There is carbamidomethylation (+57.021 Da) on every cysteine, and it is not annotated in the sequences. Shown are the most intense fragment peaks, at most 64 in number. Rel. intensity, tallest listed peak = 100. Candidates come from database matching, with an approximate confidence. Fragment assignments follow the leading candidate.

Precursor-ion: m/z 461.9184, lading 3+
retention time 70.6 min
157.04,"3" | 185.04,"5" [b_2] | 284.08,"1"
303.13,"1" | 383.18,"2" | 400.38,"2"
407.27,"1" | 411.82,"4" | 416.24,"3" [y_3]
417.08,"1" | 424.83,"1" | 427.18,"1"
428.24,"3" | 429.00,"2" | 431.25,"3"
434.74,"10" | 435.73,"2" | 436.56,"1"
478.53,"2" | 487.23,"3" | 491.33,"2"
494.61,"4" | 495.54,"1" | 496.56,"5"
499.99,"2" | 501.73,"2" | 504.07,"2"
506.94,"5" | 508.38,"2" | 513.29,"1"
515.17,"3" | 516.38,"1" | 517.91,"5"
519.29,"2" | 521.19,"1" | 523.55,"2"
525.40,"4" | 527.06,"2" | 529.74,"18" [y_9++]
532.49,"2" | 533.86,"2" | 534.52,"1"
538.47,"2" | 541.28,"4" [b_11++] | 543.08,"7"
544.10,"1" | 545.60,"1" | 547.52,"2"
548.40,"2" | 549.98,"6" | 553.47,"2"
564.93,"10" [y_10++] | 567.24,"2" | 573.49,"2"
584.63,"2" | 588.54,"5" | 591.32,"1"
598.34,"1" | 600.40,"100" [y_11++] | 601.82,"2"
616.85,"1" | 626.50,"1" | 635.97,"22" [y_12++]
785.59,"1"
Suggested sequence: LAAAEERGGIIHF - high
Modifications: none; Elemental formula: C62H98N18O18; Calculated monoisotopic mass: 1382.7306 Da; Cleavages seen: 6 of 12; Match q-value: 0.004; Protein match: Acetolactate synthase, mitochondrial (ilv1, P36620); Position in protein: 390-402; Organism: Schizosaccharomyces pombe; Measured neutral mass: 1382.733 Da; Peptide ends: one end was not made by the enzyme; Residues the ladder does not order: E5-I10, H12-F13

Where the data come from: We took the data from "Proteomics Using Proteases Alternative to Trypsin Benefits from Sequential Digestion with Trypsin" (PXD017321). Organism(s): Schizosaccharomyces pombe OY26. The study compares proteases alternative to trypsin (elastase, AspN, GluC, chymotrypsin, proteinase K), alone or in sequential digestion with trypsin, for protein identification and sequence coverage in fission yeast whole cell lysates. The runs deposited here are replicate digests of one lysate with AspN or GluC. Protease used: Asp-N. Fragmentation: CID; instrument: LTQ Orbitrap Elite. Fragment m/z values are accurate only to about 0.5.